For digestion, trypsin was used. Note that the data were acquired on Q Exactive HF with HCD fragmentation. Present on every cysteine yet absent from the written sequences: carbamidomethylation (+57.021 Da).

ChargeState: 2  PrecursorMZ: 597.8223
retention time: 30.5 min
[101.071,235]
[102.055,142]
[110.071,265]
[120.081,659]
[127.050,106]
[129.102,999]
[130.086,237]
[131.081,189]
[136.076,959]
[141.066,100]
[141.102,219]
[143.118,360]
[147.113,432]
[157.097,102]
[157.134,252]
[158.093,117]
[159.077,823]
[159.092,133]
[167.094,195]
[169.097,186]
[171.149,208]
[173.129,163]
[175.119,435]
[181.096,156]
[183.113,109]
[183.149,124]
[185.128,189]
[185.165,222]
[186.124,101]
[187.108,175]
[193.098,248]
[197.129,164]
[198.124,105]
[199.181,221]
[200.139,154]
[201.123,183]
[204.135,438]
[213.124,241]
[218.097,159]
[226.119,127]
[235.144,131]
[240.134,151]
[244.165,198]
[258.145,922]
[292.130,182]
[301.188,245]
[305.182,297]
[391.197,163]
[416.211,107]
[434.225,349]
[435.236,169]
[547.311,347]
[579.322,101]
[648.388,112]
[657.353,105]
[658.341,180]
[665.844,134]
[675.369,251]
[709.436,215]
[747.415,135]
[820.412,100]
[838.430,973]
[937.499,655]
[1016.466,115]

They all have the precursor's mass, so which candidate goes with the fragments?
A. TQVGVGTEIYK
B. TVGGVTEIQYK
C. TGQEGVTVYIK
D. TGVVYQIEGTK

D, TGVVYQIEGTK.

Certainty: 0.98
Peak annotations: y1-H2O (129.10) | y7 (838.43) | imm(Y) (136.08) | b3 (258.15) | b2 (159.08) | y8 (937.50) | y1 (147.11) | y4 (434.23) | y5 (547.31) | y3 (305.18) | y6 (675.37) | y1-NH3 (130.09) | imm(Q) (101.07) | a2 (131.08) | int(YQ) (292.13) | y6-NH3 (658.34) | int(VYQ) (391.20) | b3-H2O (240.13) | imm(E) (102.06) | y4-H2O (416.21) | y6-H2O (657.35) | int(GV) (157.10) | b2-H2O (141.07) | y7-H2O (820.41)